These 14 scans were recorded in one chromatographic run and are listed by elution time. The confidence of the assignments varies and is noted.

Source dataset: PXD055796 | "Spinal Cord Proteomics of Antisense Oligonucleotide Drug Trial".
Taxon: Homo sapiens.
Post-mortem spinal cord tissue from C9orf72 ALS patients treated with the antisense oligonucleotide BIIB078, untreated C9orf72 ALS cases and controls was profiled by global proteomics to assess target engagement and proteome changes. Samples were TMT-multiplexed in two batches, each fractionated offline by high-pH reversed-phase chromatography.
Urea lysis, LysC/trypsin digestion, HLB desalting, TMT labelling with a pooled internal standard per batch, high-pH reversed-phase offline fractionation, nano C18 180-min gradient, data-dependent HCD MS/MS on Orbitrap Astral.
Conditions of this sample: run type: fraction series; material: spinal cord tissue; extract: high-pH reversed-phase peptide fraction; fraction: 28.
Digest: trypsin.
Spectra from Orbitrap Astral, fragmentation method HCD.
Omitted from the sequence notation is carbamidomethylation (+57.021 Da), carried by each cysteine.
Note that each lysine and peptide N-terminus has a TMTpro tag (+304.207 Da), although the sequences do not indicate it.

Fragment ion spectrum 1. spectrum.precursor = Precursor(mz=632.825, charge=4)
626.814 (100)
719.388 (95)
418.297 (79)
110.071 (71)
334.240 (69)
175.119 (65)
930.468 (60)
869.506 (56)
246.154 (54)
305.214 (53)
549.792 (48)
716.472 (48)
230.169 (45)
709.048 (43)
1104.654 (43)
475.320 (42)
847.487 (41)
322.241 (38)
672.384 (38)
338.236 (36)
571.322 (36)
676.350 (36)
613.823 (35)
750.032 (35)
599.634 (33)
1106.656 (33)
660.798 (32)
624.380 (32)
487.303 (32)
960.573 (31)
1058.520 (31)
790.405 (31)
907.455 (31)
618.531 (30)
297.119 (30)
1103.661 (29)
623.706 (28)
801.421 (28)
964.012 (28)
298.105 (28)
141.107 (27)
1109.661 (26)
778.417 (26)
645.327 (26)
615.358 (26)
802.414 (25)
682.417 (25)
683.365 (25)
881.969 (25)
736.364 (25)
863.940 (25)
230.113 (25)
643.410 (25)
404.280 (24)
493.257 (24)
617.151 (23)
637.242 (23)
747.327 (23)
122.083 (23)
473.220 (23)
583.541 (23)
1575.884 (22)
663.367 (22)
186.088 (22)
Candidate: ADLDHQ[+0.9840]RQVTQEEGQQLAR isolated at M+1
Reliability: 55%
Not ruled out: ADLDHQRQ[+0.9840]VTQEEGQQLAR isolated at M+1, 30%; none of these, 15%
Annotation (best match): {"110.071": "Imm-H", "175.119": "y1", "246.154": "y2", "305.214": "cleaved tag", "487.303": "y4", "493.257": "b6²⁺", "615.358": "y5", "626.814": "b8-NH3²⁺", "672.384": "y6", "676.350": "b9-NH3²⁺", "719.388": "b4", "790.405": "b11-H2O²⁺", "801.421": "y7", "863.940": "b12²⁺", "930.468": "y8", "1058.520": "y9"}

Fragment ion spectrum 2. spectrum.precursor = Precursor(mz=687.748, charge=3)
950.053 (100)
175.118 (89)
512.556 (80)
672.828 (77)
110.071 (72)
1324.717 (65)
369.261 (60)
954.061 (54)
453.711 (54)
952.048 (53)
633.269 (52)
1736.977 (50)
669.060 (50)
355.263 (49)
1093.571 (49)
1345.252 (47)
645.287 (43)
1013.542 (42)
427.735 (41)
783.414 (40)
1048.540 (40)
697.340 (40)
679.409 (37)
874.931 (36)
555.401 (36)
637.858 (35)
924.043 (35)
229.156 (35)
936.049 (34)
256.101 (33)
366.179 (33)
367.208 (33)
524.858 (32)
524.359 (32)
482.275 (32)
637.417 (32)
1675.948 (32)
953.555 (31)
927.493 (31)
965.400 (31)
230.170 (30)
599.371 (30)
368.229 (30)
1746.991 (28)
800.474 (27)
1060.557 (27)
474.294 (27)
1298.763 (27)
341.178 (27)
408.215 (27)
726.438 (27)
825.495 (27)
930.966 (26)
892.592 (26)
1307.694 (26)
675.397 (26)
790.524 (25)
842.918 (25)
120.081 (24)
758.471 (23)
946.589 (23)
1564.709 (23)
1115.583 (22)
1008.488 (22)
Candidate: KPLTSSSAAPQRPI
Reliability: 50%
Not ruled out: none of these, 50%
Annotation: {"229.156": "y2", "368.229": "y3-NH3", "369.261": "b1²⁺", "524.858": "b4²⁺", "726.438": "b9²⁺", "1013.542": "y10", "1307.694": "y13-NH3", "1324.717": "y13"}

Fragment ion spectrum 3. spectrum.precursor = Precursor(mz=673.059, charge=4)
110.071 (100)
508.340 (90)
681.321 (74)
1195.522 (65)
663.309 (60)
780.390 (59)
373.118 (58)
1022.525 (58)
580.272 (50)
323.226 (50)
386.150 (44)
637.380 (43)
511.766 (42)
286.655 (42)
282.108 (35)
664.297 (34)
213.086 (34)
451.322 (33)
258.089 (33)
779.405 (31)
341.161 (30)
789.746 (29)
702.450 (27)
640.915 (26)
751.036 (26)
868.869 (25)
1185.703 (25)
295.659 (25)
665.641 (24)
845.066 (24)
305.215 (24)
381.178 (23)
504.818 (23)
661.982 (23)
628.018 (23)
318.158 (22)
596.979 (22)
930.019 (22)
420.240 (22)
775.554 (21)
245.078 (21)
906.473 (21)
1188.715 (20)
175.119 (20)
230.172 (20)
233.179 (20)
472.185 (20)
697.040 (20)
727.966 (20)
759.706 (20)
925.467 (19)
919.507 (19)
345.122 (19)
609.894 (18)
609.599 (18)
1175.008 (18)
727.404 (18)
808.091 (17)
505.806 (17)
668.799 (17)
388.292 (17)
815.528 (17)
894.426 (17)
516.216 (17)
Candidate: DCTVNGDEPDCVPCQEGK isolated at M+1
Reliability: 99%
Not ruled out: none close
Annotation: {"305.215": "cleaved tag", "373.118": "int PDC", "386.150": "int PCQ", "420.240": "b1", "451.322": "y1", "472.185": "int PDCV", "508.340": "y2", "511.766": "y6²⁺", "580.272": "b2", "637.380": "y3", "663.309": "b3-H2O", "681.321": "b3", "780.390": "b4", "894.426": "b5", "925.467": "y5", "1022.525": "y6", "1195.522": "b8"}

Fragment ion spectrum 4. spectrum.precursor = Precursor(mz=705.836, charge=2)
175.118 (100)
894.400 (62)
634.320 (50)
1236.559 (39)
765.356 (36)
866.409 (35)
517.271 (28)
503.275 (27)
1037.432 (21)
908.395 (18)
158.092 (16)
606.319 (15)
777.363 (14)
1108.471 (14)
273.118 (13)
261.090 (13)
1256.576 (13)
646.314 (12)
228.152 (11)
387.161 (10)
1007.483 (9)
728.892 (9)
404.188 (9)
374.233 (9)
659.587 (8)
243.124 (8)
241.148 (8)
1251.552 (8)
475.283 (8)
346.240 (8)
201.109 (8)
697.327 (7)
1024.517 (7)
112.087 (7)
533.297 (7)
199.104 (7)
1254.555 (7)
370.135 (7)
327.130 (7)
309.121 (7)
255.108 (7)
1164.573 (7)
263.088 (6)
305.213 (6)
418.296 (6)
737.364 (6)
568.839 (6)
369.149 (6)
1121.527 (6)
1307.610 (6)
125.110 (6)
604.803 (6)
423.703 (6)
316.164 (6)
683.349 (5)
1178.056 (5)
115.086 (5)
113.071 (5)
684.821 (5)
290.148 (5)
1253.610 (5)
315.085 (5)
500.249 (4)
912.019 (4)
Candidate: AE[-18.0106]M[+15.9949]MELNDR
Reliability: 90%
Not ruled out: none close
Annotation: {"112.087": "Imm-R-NH3", "158.092": "y1-NH3", "175.118": "y1", "261.090": "int ME", "273.118": "y2-NH3", "290.148": "y2", "305.213": "cleaved tag", "387.161": "y3-NH3", "404.188": "y3", "500.249": "y4-NH3", "517.271": "y4", "606.319": "a3", "634.320": "b3", "646.314": "y5", "697.327": "parent-NH3²⁺", "737.364": "a4", "765.356": "b4", "866.409": "a5", "894.400": "b5", "1007.483": "b6", "1121.527": "b7", "1236.559": "b8"}

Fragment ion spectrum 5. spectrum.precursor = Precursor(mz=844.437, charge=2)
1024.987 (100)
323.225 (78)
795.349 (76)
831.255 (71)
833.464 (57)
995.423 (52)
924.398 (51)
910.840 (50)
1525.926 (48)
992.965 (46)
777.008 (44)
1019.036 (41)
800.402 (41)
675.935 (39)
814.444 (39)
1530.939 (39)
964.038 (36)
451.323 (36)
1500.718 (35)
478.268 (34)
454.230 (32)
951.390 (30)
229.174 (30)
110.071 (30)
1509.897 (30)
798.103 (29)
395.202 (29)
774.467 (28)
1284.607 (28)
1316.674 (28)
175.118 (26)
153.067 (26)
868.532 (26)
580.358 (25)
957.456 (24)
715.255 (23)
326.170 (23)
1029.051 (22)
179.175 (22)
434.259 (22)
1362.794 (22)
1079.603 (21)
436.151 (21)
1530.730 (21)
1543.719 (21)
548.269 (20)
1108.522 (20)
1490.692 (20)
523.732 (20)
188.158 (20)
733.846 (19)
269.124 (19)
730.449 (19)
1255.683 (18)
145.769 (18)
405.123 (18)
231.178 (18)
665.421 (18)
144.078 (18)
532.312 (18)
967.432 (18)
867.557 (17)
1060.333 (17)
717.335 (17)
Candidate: EDMDEAIEK
Reliability: 80%
Not ruled out: none of these, 20%
Annotation: {"434.259": "b1", "451.323": "y1", "580.358": "y2", "795.349": "b4", "924.398": "b5", "995.423": "b6", "1108.522": "b7"}

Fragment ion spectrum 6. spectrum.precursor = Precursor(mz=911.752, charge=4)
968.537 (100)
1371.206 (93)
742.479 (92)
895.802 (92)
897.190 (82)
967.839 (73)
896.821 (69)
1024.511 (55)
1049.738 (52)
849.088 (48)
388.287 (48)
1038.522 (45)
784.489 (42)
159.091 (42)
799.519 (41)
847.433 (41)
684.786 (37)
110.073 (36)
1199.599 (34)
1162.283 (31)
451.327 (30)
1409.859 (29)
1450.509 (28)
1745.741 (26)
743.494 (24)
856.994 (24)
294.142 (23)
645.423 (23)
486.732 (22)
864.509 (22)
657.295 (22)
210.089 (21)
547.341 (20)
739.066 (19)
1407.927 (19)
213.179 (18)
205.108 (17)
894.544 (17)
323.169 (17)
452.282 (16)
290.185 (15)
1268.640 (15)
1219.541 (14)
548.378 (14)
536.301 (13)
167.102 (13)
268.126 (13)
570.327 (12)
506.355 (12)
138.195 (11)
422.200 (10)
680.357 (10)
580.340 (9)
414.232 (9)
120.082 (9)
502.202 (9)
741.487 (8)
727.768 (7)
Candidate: GSSSWQTSRPPAQGASWPPQAKPPPK isolated at M+1
Reliability: 90%
Not ruled out: none close
Annotation: {"159.091": "Imm-W", "451.327": "y1", "536.301": "b3", "548.378": "y2", "645.423": "y3", "742.479": "y4", "784.489": "y9²⁺", "967.839": "b22³⁺", "1038.522": "b7", "1199.599": "b20²⁺"}

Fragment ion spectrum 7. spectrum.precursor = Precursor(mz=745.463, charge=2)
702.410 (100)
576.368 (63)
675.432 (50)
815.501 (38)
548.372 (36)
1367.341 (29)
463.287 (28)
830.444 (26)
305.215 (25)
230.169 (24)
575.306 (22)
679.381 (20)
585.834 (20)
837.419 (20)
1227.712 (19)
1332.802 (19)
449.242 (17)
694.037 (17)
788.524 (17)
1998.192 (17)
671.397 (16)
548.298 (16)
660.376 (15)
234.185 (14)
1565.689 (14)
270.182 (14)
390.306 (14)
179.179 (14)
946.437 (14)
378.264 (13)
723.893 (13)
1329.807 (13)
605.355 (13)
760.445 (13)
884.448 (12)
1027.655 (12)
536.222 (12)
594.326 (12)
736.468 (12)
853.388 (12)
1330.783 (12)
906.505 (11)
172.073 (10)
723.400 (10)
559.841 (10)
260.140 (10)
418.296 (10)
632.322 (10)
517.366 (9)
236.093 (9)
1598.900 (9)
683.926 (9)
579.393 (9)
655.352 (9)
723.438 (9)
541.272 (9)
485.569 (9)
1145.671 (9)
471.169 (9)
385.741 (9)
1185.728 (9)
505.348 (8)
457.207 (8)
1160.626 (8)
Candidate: TGIVLPN[-17.0265]GK
Reliability: 50%
Not ruled out: none of these, 50%
Annotation: {"270.182": "int GIV", "305.215": "cleaved tag", "378.264": "a1", "463.287": "b2", "548.372": "a3", "576.368": "b3", "605.355": "y3", "675.432": "b4", "702.410": "y4", "736.468": "parent-H2O²⁺", "788.524": "b5", "815.501": "y5", "1027.655": "y7"}

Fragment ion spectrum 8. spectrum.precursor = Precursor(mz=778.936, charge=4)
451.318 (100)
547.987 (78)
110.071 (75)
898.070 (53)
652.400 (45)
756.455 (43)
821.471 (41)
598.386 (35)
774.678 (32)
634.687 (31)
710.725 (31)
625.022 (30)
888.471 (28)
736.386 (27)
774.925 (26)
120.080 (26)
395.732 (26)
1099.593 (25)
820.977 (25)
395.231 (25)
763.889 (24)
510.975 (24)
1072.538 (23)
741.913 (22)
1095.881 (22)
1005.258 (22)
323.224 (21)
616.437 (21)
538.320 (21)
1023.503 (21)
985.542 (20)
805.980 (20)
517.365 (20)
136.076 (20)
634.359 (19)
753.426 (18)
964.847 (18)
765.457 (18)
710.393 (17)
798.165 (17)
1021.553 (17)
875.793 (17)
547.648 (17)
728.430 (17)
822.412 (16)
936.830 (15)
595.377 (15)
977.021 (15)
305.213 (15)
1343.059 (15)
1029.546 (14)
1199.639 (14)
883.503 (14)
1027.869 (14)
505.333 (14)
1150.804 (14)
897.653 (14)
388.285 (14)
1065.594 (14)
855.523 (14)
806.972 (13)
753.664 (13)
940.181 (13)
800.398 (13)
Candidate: SIFHYAKGQPYIDEVGTFK
Reliability: 99%
Not ruled out: none close
Annotation: {"110.071": "Imm-H", "120.080": "Imm-F", "136.076": "Imm-Y", "305.213": "cleaved tag", "395.231": "b4²⁺", "451.318": "y1", "505.333": "b2", "547.648": "b9³⁺", "598.386": "y2", "634.359": "b11³⁺", "652.400": "b3", "710.393": "b13³⁺", "710.725": "b13³⁺ isotope", "728.430": "b7²⁺", "756.455": "y4", "774.678": "parent-NH3⁴⁺", "774.925": "parent-NH3⁴⁺ isotope", "820.977": "b9²⁺", "855.523": "y5", "1099.593": "y7"}

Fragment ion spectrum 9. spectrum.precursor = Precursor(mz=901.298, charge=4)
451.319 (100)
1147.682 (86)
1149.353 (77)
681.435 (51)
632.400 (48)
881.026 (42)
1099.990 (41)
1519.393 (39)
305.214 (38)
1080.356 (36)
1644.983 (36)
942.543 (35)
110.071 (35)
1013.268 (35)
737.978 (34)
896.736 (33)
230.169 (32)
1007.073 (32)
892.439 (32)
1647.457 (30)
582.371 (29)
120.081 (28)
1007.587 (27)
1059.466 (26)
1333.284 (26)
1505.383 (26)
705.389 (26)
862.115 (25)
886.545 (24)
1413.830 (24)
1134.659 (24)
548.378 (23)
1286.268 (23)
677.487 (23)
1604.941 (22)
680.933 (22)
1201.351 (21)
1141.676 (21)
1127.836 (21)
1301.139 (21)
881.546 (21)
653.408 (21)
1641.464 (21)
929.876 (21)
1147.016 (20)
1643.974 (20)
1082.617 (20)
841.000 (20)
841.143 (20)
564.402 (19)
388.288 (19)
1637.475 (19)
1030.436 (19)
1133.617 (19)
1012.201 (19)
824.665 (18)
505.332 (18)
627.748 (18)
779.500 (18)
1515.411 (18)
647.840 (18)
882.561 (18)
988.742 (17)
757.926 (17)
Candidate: LSKPEVVIIHDAVRPFVEEGVLLK isolated at M+2
Reliability: 90%
Not ruled out: none close
Annotation: {"110.071": "Imm-H", "120.081": "Imm-F", "305.214": "cleaved tag", "451.319": "y1", "505.332": "b2", "564.402": "y2", "582.371": "b5²⁺", "677.487": "y3", "681.435": "b7²⁺", "737.978": "b8²⁺", "881.026": "y13²⁺", "1007.073": "y15²⁺"}

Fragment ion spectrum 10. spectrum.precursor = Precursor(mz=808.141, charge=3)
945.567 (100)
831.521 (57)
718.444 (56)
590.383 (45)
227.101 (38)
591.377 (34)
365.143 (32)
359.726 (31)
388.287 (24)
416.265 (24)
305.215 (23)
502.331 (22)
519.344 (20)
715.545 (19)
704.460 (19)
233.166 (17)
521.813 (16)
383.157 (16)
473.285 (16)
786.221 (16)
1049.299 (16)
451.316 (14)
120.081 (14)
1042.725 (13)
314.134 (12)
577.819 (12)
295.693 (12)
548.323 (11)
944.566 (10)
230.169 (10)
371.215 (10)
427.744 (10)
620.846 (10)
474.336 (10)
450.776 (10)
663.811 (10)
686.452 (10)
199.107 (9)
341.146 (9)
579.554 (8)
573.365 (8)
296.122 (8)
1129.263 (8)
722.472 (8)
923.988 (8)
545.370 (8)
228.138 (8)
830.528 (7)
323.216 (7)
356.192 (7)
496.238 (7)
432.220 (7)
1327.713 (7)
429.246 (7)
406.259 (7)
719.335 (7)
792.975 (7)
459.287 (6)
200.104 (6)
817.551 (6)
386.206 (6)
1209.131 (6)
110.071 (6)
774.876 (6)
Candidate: TLAQLNPESSLFIIAS[-18.0106]K
Reliability: 90%
Not ruled out: none close
Annotation: {"120.081": "Imm-F", "199.107": "int PE-CO", "200.104": "int AQ", "227.101": "int PE", "296.122": "int PES-H2O", "305.215": "cleaved tag", "314.134": "int PES", "341.146": "int NPE", "356.192": "int QLN", "406.259": "b1", "451.316": "y1", "502.331": "y2-H2O", "519.344": "b2", "573.365": "y3-H2O", "590.383": "b3", "591.377": "y3", "686.452": "y4-H2O", "704.460": "y4", "718.444": "b4", "817.551": "y5", "831.521": "b5", "945.567": "b6", "1327.713": "b10-H2O"}

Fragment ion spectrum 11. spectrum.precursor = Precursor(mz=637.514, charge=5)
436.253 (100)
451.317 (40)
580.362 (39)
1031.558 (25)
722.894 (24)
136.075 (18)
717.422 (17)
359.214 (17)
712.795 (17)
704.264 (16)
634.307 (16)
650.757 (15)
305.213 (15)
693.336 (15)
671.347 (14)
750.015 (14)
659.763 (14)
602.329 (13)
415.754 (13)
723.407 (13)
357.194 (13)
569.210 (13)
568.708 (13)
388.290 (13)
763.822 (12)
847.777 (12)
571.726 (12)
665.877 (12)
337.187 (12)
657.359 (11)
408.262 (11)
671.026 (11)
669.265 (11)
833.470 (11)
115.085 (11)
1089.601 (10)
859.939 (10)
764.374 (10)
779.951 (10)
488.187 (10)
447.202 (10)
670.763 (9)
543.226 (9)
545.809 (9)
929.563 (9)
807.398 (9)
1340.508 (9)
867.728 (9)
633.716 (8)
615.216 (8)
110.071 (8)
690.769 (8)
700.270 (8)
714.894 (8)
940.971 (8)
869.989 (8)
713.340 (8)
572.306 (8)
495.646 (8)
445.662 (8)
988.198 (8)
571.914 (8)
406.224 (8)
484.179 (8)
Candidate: MNDADSTSVEAMYSVASQCLHEK isolated at M+2
Reliability: 45%
Not ruled out: none of these, 55%
Annotation: {"110.071": "Imm-H", "136.075": "Imm-Y", "305.213": "cleaved tag", "359.214": "y3²⁺", "408.262": "a1", "415.754": "y4²⁺", "436.253": "b1", "451.317": "y1", "580.362": "y2", "717.422": "y3"}

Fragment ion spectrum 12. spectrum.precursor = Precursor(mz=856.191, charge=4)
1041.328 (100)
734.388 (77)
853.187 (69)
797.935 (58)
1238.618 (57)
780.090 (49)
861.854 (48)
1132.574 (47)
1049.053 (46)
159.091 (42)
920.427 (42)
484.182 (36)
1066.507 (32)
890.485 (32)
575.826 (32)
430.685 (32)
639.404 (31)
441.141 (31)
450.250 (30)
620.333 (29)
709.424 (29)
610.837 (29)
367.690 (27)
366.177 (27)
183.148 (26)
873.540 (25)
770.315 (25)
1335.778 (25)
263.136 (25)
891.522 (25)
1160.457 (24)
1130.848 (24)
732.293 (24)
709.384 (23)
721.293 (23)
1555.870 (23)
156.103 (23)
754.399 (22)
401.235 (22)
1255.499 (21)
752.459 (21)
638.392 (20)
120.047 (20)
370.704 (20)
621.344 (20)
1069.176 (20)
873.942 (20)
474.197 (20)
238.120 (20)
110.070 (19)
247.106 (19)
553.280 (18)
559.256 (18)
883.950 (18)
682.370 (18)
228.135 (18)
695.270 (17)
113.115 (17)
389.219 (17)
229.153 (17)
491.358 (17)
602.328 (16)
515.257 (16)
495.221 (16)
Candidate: WENPLMGWASTADPLSNM[+15.9949]VLTFSTK isolated at M+1
Reliability: 25%
Not ruled out: none of these, 75%
Annotation: {"159.091": "Imm-W", "602.328": "b2-H2O", "620.333": "b2", "639.404": "y3", "734.388": "b3", "1132.574": "b7"}

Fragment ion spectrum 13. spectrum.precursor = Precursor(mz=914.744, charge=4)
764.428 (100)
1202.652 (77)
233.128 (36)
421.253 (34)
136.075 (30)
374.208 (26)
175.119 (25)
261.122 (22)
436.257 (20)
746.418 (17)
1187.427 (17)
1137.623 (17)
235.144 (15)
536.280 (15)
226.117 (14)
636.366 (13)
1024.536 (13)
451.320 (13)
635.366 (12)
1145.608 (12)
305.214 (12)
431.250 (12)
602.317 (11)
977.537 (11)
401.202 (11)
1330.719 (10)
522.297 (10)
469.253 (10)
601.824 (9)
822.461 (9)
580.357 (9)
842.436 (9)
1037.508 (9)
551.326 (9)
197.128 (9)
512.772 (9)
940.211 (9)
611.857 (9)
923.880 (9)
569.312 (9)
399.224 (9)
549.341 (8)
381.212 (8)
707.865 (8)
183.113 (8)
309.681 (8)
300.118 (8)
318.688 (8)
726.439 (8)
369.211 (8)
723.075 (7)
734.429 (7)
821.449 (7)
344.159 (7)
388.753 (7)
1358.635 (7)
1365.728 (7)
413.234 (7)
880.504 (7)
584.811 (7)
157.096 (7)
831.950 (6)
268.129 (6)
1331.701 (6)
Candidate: MLSALESTVPPSQPPPVGTSAIHM[+15.9949]SLLEMRR isolated at M+3
Reliability: 25%
Not ruled out: MLSALESTVPPSQPPPVGTSAIHMSLLEM[+15.9949]RR isolated at M+3, 15%; YGLGSQNIIDLTNKDPCYSKHYR isolated at M+1, 15%; none of these, 45%
Annotation (best match): {"175.119": "y1", "305.214": "cleaved tag", "436.257": "b1", "549.341": "b2", "636.366": "b3", "1137.623": "b8"}

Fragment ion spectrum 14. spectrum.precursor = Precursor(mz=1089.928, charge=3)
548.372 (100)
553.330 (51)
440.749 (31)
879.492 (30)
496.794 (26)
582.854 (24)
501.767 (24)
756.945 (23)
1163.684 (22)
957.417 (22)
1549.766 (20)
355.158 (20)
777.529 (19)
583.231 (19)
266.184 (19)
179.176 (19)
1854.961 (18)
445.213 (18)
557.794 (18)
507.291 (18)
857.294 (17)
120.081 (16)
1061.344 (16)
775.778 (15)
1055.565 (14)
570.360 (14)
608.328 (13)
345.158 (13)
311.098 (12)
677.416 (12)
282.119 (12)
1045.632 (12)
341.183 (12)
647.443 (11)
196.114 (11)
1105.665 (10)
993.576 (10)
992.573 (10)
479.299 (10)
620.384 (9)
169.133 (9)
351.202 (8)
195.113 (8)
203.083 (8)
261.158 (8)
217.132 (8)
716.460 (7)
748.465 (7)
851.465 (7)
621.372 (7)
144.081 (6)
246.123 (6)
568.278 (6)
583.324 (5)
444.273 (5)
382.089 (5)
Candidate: LSTAMALIGGPPVVFLDEPTTGMDPK isolated at M+2
Reliability: 60%
Not ruled out: none of these, 40%
Annotation: {"120.081": "Imm-F", "351.202": "int GPPV", "548.372": "y2", "677.416": "b4", "851.465": "y5", "879.492": "b6", "992.573": "b7", "993.576": "b7 isotope", "1105.665": "b8"}